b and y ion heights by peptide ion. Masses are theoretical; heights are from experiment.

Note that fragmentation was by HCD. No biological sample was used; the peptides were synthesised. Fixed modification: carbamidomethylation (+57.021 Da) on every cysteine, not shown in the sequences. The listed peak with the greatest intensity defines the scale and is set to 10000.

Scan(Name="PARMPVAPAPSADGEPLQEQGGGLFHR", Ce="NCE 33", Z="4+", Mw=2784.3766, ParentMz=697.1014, msms=[
    (169.097, 3054, "b2"),
    (175.119, 3403, "y1"),
    (228.623, 490, "b4^2"),
    (277.149, 1366, "b5^2"),
    (312.178, 1246, "y2"),
    (325.198, 724, "b3"),
    (326.684, 1304, "b6^2"),
    (343.690, 328, "y6^2"),
    (362.202, 2681, "b7^2"),
    (410.729, 4463, "b8^2"),
    (446.247, 1294, "b9^2"),
    (456.239, 1121, "b4"),
    (459.246, 1327, "y3"),
    (494.773, 354, "b10^2"),
    (547.266, 434, "y15^3"),
    (564.781, 503, "y10^2"),
    (572.330, 385, "y4"),
    (621.323, 440, "y11^2"),
    (629.352, 930, "y5"),
    (631.322, 333, "b13^2"),
    (632.306, 2025, "y18^3"),
    (652.360, 2913, "b6"),
    (669.849, 4773, "y12^2"),
    (686.373, 1666, "y6"),
    (688.336, 1462, "y20^3"),
    (723.397, 10000, "b7"),
    (743.395, 4885, "y7"),
    (762.881, 1149, "y14^2"),
    (855.913, 703, "y16^2"),
    (871.453, 2432, "y8"),
    (891.487, 5986, "b9"),
    (899.429, 1074, "y17^2"),
    (947.956, 3735, "y18^2"),
    (983.474, 715, "y19^2"),
    (1000.496, 2856, "y9"),
    (1128.554, 1157, "y10"),
    (1338.691, 2498, "y12")
])

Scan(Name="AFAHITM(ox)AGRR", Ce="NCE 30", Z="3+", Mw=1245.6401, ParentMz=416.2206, msms=[
    (175.119, 4104, "y1"),
    (219.113, 6675, "b2"),
    (290.150, 324, "b3"),
    (354.185, 2637, "y6^2"),
    (410.727, 7637, "y7^2"),
    (427.209, 1084, "b4"),
    (459.279, 646, "y4"),
    (479.256, 6484, "y8^2"),
    (514.775, 10000, "y9^2"),
    (588.309, 1571, "y10^2"),
    (707.362, 559, "y6")
])

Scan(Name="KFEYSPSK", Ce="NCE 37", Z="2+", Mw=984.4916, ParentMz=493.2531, msms=[
    (147.113, 2273, "y1"),
    (234.145, 2305, "y2"),
    (276.171, 463, "b2"),
    (328.158, 68, "b5^2"),
    (331.198, 10000, "y3"),
    (405.213, 322, "b3"),
    (418.230, 3301, "y4"),
    (568.277, 330, "b4"),
    (581.293, 1772, "y5"),
    (655.309, 989, "b5"),
    (710.336, 2456, "y6"),
    (752.361, 77, "b6"),
    (839.393, 529, "b7"),
    (857.404, 3403, "y7")
])

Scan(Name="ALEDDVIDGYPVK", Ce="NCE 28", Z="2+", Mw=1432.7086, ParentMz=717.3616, msms=[
    (147.113, 1440, "y1"),
    (185.128, 9541, "b2"),
    (246.181, 368, "y2"),
    (314.171, 1429, "b3"),
    (343.234, 9712, "y3"),
    (396.219, 52, "y7^2"),
    (429.198, 937, "b4"),
    (503.266, 43, "y9^2"),
    (506.297, 942, "y4"),
    (544.225, 1599, "b5"),
    (563.319, 4919, "y5"),
    (625.301, 837, "y11^2"),
    (643.293, 1952, "b6"),
    (678.346, 6592, "y6"),
    (681.843, 310, "y12^2"),
    (756.377, 394, "b7"),
    (791.430, 10000, "y7"),
    (871.404, 242, "b8"),
    (890.498, 2783, "y8"),
    (928.426, 193, "b9"),
    (1005.525, 3105, "y9"),
    (1091.489, 293, "b10"),
    (1120.552, 6768, "y10"),
    (1249.595, 7817, "y11"),
    (1287.610, 63, "b12"),
    (1362.679, 89, "y12")
])

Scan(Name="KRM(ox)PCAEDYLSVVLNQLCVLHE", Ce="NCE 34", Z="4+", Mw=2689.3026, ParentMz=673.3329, msms=[
    (148.060, 1687, "y1"),
    (285.119, 8945, "y2"),
    (329.155, 576, "y5^2"),
    (380.683, 117, "b6^2"),
    (385.697, 481, "y6^2"),
    (398.203, 3743, "y3"),
    (432.239, 238, "b3"),
    (445.205, 460, "b7^2"),
    (449.726, 278, "y7^2"),
    (456.541, 477, "b11^3"),
    (489.564, 103, "b12^3"),
    (497.272, 2421, "y4"),
    (502.718, 1865, "b8^2"),
    (506.748, 410, "y8^2"),
    (522.587, 240, "b13^3"),
    (560.281, 431, "b14^3"),
    (563.290, 369, "y9^2"),
    (584.250, 4014, "b9^2"),
    (598.296, 257, "b15^3"),
    (640.792, 3638, "b10^2"),
    (640.982, 917, "b16^3"),
    (657.302, 7578, "y5"),
    (678.676, 138, "b17^3"),
    (684.308, 7661, "b11^2"),
    (689.322, 239, "b5"),
    (733.842, 10000, "b12^2"),
    (760.359, 287, "b6"),
    (770.387, 4592, "y6"),
    (783.376, 6353, "b13^2"),
    (839.918, 1191, "b14^2"),
    (848.424, 158, "b21^3"),
    (889.402, 265, "b7"),
    (896.940, 444, "b15^2"),
    (898.445, 1139, "y7"),
    (960.969, 557, "b16^2"),
    (1004.429, 350, "b8"),
    (1012.488, 2554, "y8"),
    (1125.572, 886, "y9"),
    (1167.492, 147, "b9")
])

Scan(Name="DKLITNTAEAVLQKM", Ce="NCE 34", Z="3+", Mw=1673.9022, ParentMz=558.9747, msms=[
    (150.058, 2722, "y1"),
    (244.129, 1835, "b2"),
    (260.152, 1024, "y4^2"),
    (278.153, 10000, "y2"),
    (309.686, 945, "y5^2"),
    (343.198, 575, "b6^2"),
    (357.213, 2169, "b3"),
    (393.721, 2859, "b7^2"),
    (406.212, 3765, "y3"),
    (409.726, 126, "y7^2"),
    (429.240, 567, "b8^2"),
    (445.244, 117, "y8^2"),
    (470.297, 4651, "b4"),
    (493.761, 992, "b9^2"),
    (519.296, 9512, "y4"),
    (529.280, 694, "b10^2"),
    (571.345, 1648, "b5"),
    (618.364, 4758, "y5"),
    (685.388, 2278, "b6"),
    (689.401, 5337, "y6"),
    (699.385, 236, "b13^2"),
    (786.436, 2529, "b7"),
    (818.444, 6182, "y7"),
    (857.473, 1359, "b8"),
    (889.481, 1537, "y8"),
    (986.515, 1794, "b9"),
    (990.529, 401, "y9"),
    (1057.552, 2025, "b10"),
    (1156.621, 752, "b11")
])

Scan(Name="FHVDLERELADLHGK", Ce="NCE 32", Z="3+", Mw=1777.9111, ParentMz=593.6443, msms=[
    (147.113, 423, "y1"),
    (204.134, 2175, "y2"),
    (285.135, 7002, "b2"),
    (341.193, 876, "y3"),
    (384.203, 1167, "b3"),
    (454.277, 1721, "y4"),
    (499.230, 447, "b4"),
    (513.754, 76, "b8^2"),
    (519.788, 344, "y9^2"),
    (569.304, 216, "y5"),
    (570.296, 282, "b9^2"),
    (612.314, 88, "b5"),
    (640.341, 326, "y6"),
    (640.852, 1395, "y11^2"),
    (663.328, 1715, "b11^2"),
    (698.365, 3618, "y12^2"),
    (719.870, 363, "b12^2"),
    (747.899, 10000, "y13^2"),
    (753.425, 113, "y7"),
    (788.399, 120, "b13^2"),
    (816.429, 700, "y14^2"),
    (816.910, 663, "b14^2"),
    (882.468, 106, "y8"),
    (1325.648, 424, "b11"),
    (1438.733, 368, "b12")
])

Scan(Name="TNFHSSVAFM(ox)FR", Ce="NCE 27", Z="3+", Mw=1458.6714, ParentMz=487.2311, msms=[
    (175.119, 620, "y1"),
    (216.098, 1293, "b2"),
    (235.115, 157, "y3^2"),
    (294.132, 128, "b5^2"),
    (308.649, 3428, "y4^2"),
    (322.187, 2595, "y2"),
    (337.648, 523, "b6^2"),
    (344.168, 2230, "y5^2"),
    (363.166, 65, "b3"),
    (387.182, 484, "b7^2"),
    (393.702, 213, "y6^2"),
    (422.701, 442, "b8^2"),
    (469.223, 6128, "y3"),
    (496.235, 122, "b9^2"),
    (500.225, 620, "b4"),
    (549.263, 1311, "y9^2"),
    (569.753, 79, "b10^2"),
    (587.257, 656, "b5"),
    (616.291, 10000, "y4"),
    (622.798, 2335, "y10^2"),
    (674.289, 2389, "b6"),
    (679.819, 2499, "y11^2"),
    (687.328, 9604, "y5"),
    (773.358, 2351, "b7"),
    (786.397, 768, "y6"),
    (844.395, 2086, "b8"),
    (873.429, 571, "y7"),
    (960.461, 1523, "y8"),
    (991.463, 193, "b9"),
    (1097.520, 84, "y9")
])

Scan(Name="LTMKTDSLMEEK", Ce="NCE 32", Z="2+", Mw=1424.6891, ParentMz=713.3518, msms=[
    (147.113, 3379, "y1"),
    (215.139, 3379, "b2"),
    (276.155, 3477, "y2"),
    (405.198, 1373, "y3"),
    (445.736, 244, "b8^2"),
    (474.274, 510, "b4"),
    (536.238, 2083, "y4"),
    (540.766, 3225, "y9^2"),
    (575.322, 732, "b5"),
    (606.286, 2491, "y10^2"),
    (640.299, 275, "b11^2"),
    (649.323, 944, "y5"),
    (656.810, 3848, "y11^2"),
    (690.349, 799, "b6"),
    (736.355, 2375, "y6"),
    (777.381, 654, "b7"),
    (851.382, 2856, "y7"),
    (890.465, 1359, "b8"),
    (952.429, 10000, "y8"),
    (1021.506, 614, "b9"),
    (1080.524, 4966, "y9"),
    (1150.548, 541, "b10"),
    (1211.565, 2808, "y10"),
    (1279.591, 427, "b11"),
    (1312.612, 512, "y11")
])

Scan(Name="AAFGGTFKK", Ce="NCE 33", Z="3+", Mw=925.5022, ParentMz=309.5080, msms=[
    (143.081, 3367, "b2"),
    (147.113, 3945, "y1"),
    (211.642, 105, "y3^2"),
    (262.166, 670, "y4^2"),
    (275.208, 7559, "y2"),
    (290.676, 833, "y5^2"),
    (319.187, 780, "y6^2"),
    (392.721, 577, "y7^2"),
    (422.276, 3423, "y3"),
    (523.324, 1191, "y4"),
    (580.345, 2058, "y5"),
    (637.367, 10000, "y6"),
    (784.435, 430, "y7")
])

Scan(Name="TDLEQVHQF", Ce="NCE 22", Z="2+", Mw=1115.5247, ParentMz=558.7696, msms=[
    (166.086, 5615, "y1"),
    (217.082, 1677, "b2"),
    (294.145, 10000, "y2"),
    (330.166, 569, "b3"),
    (431.204, 1415, "y3"),
    (450.732, 1032, "y7^2"),
    (459.209, 394, "b4"),
    (530.272, 679, "y4"),
    (587.267, 353, "b5"),
    (658.331, 1284, "y5"),
    (787.373, 2026, "y6"),
    (900.457, 2075, "y7"),
    (1015.484, 289, "y8")
])

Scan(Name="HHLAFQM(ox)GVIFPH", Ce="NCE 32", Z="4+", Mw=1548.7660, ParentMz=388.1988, msms=[
    (138.066, 302, "b2^2"),
    (156.077, 6851, "y1"),
    (194.608, 263, "b3^2"),
    (230.127, 668, "b4^2"),
    (253.130, 10000, "y2"),
    (257.145, 202, "y4^2"),
    (275.125, 3760, "b2"),
    (294.474, 754, "b7^3"),
    (303.661, 1306, "b5^2"),
    (367.690, 5859, "b6^2"),
    (388.209, 2205, "b3"),
    (400.198, 1321, "y3"),
    (441.208, 1316, "b7^2"),
    (459.246, 3032, "b4"),
    (469.719, 425, "b8^2"),
    (513.282, 1149, "y4"),
    (606.315, 2717, "b5"),
    (734.373, 1775, "b6"),
    (938.430, 200, "b8")
])